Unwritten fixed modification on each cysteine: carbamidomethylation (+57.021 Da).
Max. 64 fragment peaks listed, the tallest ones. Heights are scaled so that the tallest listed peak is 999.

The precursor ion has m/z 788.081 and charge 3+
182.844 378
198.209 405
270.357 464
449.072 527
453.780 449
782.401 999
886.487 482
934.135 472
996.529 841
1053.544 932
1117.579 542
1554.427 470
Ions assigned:
- 886.487: y(16)++
- 996.529: y(18)++
- 1053.544: y(19)++
- 1117.579: y(20)++
- 782.401: prec-NH3+++
Possible peptides: {"KQNGYIPGVRPGQATQ[Deamidated]QYLSR": "doubtful, 20%", "KQNGYIPGVRPGQATQQ[Deamidated]YLSR": "doubtful, 15%", "KQNGYIPGVRPGQ[Deamidated]ATQQYLSR": "doubtful, 15%", "KQN[Deamidated]GYIPGVRPGQATQQYLSR": "doubtful, 5%"}
Same sequence; the site is what is uncertain.
Precursor neutral mass: 2361.221 Da

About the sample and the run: The sample was obtained from Ferrimicrobium acidiphilum DSM 19497. Experimental condition: strain: DSM 19497; material: cells. Proteolysis: trypsin. Setup: Orbitrap Fusion, HCD.